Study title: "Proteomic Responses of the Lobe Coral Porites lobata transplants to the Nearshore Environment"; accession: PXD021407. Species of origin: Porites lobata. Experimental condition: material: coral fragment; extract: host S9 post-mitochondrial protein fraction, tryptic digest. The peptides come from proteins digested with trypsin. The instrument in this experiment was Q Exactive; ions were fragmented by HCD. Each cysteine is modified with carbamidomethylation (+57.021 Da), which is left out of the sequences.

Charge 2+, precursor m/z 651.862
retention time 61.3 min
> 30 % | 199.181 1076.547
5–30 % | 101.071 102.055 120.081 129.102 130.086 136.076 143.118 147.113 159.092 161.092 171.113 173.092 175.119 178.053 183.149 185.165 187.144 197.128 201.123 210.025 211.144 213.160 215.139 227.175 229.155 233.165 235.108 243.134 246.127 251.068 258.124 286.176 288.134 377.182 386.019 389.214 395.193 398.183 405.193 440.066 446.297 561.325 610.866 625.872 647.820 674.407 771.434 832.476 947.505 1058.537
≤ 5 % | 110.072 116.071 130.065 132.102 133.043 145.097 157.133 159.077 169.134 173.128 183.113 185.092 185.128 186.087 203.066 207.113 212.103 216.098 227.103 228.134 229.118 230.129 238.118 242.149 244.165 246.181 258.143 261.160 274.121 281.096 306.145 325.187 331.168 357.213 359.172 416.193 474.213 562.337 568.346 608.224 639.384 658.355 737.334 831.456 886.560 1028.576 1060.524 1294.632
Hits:
#1 LIEDGTLDSLVK (prob. 99%)
Mods: none
Elemental formula: C57H99N13O21
Calculated monoisotopic mass: 1301.7078 Da
Bond coverage: 8 of 11
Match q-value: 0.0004
Protein: Xylose isomerase (PLOB_00027716, A0ABN8NRW2)
Residues: 397-408
Protein's organism: Porites lobata
Observed mass: 1301.709 Da
Order not shown by the fragments: G5-T6, S9-L10
Peaks accounted for: a2 199.18; y10 1076.55; b2 227.18; y2-NH3 229.16; y1 147.11; y9 947.51; y8 832.48; y1-H2O 129.10; y10-H2O 1058.54; y4 446.30; imm. E 102.06; y1-NH3 130.09; y5 561.33; y6 674.41; y2 246.18
Probable second peptide in the scan: TAIAIDTIINQK (2+, m/z 650.88): b2 173.09; b3 286.18; b4 357.21; y3 389.21; y7 831.46